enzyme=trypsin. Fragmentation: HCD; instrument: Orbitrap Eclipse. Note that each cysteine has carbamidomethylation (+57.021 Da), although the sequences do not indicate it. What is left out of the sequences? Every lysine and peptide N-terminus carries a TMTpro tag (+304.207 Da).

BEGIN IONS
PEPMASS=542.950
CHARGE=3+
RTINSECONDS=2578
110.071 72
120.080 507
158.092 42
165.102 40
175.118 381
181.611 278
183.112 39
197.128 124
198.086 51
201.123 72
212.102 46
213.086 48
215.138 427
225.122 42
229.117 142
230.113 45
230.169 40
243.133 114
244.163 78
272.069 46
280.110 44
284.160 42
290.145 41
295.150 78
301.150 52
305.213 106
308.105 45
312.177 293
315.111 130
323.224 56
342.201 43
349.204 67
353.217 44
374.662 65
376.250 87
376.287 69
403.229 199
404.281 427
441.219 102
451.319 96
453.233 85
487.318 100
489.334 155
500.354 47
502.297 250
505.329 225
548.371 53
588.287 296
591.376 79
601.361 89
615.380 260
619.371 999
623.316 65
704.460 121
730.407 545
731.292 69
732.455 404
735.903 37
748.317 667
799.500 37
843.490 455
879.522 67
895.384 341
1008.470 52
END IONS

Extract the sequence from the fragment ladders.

The neutral mass calculated from the precursor m/z 542.950 and charge 3+ is 1625.828 Da.

We read the y series from the C-terminus, starting from water plus a proton (19.018):
y1 175.118: +156.100 = R
y2 312.177: +137.059 = H
y3 441.219: +129.042 = E
y4 588.287: +147.068 = F
y5 748.317: +160.030 = C(+57.02)
y6 895.384: +147.067 = F
y7 1008.470: +113.086 = L/I
Last y ion to whole peptide (MH+): 618.37 = an open gap

b series | from N-terminus | start H+ (1.007):
b1 404.281: +403.274 = V with the terminal +304.21
b2 505.329: +101.048 = T
b3 619.371: +114.042 = N
b4 732.455: +113.084 = L/I
b5 879.522: +147.067 = F

The matching sequence is VTNLFCFEHR, which has a calculated mass of 1625.831 Da. Telling L from I takes more than these masses.

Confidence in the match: 99%
Peak annotations: 619.371: b3 | 748.317: y5 | 120.080: imm. F | 404.281: b1 | 732.455: b4 | 175.118: y1 | 895.384: y6 | 588.287: y4 | 312.177: y2 | 505.329: b2 | 704.460: a4 | 305.213: cleaved tag | 441.219: y3 | 487.318: b2-H2O | 601.361: b3-H2O | 591.376: a3 | 295.150: y2-NH3 | 110.071: imm. H | 731.292: y5-NH3 | 376.287: a1 | 879.522: b5 | 374.662: y5^2 | 1008.470: y7 | 308.105: internal FC | 280.110: internal FC-CO | 158.092: y1-NH3